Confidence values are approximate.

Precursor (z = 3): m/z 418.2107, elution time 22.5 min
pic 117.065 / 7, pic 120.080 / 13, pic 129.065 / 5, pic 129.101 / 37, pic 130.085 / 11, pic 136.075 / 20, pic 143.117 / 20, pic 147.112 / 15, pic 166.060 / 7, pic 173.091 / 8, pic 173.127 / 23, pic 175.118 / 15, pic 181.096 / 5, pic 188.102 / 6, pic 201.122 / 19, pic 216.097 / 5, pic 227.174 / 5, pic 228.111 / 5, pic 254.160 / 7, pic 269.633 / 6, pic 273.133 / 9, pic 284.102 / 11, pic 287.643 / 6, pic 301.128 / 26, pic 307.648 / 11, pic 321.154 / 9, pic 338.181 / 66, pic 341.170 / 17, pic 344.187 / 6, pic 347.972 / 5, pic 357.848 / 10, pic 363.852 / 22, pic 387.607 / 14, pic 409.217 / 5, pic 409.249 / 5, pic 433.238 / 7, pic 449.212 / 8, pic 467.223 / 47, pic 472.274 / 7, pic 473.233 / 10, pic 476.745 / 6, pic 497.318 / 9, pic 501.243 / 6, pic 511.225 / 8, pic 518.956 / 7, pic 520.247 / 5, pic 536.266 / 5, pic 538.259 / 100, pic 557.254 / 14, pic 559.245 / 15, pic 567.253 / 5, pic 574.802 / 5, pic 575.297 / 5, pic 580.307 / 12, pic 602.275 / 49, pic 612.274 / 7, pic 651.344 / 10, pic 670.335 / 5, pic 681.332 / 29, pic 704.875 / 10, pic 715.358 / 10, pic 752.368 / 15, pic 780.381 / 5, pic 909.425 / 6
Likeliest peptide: (cam)-SAKEEIAEYR
Probability correct: 60%
Peaks accounted for: 175.12 y1, 338.18 y2, 467.22 y3, 538.26 y4, 269.63 y4++, 651.34 y5, 780.38 y6, 909.43 y7, 216.10 b2, 344.19 b3, 473.23 b4, 602.28 b5, 715.36 b6, 321.15 y2-NH3, 449.21 y3-H2O, 520.25 y4-H2O, 117.07 a1, 188.10 a2, 136.08 immonium Y

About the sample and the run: Sample source (organism): Homo sapiens. Digestion was done with trypsin. How were the spectra acquired? On Orbitrap Fusion Lumos, using HCD.